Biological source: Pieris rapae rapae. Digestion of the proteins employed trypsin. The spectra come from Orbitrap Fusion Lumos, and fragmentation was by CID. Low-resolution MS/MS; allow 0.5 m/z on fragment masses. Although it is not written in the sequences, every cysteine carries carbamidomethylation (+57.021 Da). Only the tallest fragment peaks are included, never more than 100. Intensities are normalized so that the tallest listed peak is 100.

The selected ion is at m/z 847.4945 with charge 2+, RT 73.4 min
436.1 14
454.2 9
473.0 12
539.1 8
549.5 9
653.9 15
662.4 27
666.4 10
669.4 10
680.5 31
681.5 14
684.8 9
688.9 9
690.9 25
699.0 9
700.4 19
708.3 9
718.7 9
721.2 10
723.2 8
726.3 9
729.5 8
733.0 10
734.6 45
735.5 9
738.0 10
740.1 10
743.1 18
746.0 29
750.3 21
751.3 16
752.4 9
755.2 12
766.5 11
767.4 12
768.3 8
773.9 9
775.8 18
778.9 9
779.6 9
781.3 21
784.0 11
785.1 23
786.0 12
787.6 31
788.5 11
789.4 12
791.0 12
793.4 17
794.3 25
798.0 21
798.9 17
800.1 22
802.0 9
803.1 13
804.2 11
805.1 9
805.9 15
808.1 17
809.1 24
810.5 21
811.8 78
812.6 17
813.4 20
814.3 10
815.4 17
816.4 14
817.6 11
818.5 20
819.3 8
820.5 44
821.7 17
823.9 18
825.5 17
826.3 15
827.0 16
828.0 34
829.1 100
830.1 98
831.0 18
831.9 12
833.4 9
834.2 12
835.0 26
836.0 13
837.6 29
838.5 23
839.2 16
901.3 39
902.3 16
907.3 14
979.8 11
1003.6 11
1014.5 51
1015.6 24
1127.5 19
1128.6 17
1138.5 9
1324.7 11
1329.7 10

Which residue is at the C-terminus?
It is lysine (K).

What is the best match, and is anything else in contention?
- ILSGPVLINSPNAALSK (confidence 99%)

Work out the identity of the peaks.
ion	m/z
y10	1014.5
y15++	734.6
y9	901.3
b7	680.5
y8	787.6
b7-H2O or y13++	662.4
y10 isotope	1015.6
y11	1127.5
y7	700.4
y9 isotope	902.3
b7 isotope	681.5
y8 isotope	788.5
b14-H2O	1329.7

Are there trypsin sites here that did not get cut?
There are none.

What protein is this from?
Glutamine synthetase (PMACD_LOCUS765, A0A821LK71, Pieris macdunnoughi), residues 15 to 31.

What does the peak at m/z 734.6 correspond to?
Identity of m/z 734.6: y15++ - the last 15 residues (SGPVLINSPNAALSK), charge 2+.

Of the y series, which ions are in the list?
y7, y8, y9, y10, y11 and y15.